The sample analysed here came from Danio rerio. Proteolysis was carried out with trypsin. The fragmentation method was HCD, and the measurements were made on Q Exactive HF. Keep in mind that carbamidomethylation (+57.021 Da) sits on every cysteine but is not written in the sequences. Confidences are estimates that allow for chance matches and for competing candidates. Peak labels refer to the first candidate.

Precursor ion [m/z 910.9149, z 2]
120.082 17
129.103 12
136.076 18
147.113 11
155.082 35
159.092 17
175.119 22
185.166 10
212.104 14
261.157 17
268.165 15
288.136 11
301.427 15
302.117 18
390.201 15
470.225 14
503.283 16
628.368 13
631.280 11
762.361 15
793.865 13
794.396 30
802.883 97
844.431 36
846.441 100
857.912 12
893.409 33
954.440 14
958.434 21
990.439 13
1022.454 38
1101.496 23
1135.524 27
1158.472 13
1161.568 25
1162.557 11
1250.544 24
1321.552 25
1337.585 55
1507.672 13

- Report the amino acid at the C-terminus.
  That is arginine (R).

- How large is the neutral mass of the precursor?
  Neutral mass = 2 × (m/z − 1.00728) = 1819.815 Da.

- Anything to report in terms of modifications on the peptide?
  No modifications to list.

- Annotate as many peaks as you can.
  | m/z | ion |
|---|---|
| 175.119 | y1 +R |
| 762.361 | y6 |
| 893.409 | y7 +M |
| 1022.454 | y8 +E |
| 1135.524 | y9 +I |
| 1250.544 | y10 +D |
| 1337.585 | y11 +S |
| 1507.672 | y13 +GL |
| 802.883 | y14(2+) +P |
| 793.865 | y14-H2O(2+) |
| 268.165 | internal PGL |
| 470.225 | internal PGLSD |

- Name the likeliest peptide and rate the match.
  - DTPGLSDIEMSEEEIR (prob. 0.99)

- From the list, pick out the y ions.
  y1, y6, y7, y8, y9, y10, y11, y13 and y14.